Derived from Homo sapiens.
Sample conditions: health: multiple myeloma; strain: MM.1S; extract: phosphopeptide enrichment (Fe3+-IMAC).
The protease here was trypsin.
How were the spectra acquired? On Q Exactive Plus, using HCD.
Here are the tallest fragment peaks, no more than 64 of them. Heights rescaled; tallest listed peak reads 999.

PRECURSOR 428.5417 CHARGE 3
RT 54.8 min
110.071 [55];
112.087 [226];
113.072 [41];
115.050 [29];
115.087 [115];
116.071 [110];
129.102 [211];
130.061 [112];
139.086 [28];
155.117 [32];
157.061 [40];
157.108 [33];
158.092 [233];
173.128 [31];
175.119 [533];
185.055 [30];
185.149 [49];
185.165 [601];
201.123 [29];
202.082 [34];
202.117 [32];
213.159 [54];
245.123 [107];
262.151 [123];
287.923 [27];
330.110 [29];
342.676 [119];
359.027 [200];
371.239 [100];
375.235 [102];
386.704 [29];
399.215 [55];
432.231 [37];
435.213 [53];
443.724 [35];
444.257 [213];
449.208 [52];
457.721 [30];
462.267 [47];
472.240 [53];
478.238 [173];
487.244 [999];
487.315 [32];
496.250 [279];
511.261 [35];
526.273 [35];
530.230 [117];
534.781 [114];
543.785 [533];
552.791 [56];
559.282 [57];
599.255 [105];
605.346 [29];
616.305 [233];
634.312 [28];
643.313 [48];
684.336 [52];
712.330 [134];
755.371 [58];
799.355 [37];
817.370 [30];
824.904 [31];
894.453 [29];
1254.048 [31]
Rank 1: VLSNRGDS[Phospho]LSR
Chance of being right: 0.85
Other candidates: VLS[Phospho]NRGDSLSR (confidence 0.15)
Formula: C48H87N18O21P
Theoretical neutral mass: 1282.6031 Da
Precursor mass error: +0.1 ppm
Matched intensity: 57%
Protein: Cdc42-interacting protein 4 (TRIP10, Q15642)
What each peak is (best match): {"y9-98(2+)": 487.244, "a2": 185.165, "y10-98(2+)": 543.785, "y1": 175.119, "y1-17": 158.092, "y6-98": 616.305, "imm(R-17)": 112.087, "y4-98": 444.257, "y2": 262.151, "y2-17": 245.123, "y3": 375.235, "y5-98": 559.282, "b2": 213.159, "y8-98(2+)": 443.724, "int SN": 202.082, "y1-18": 157.108, "int LS-28": 173.128, "y7-98(2+)": 386.704, "int LS": 201.123}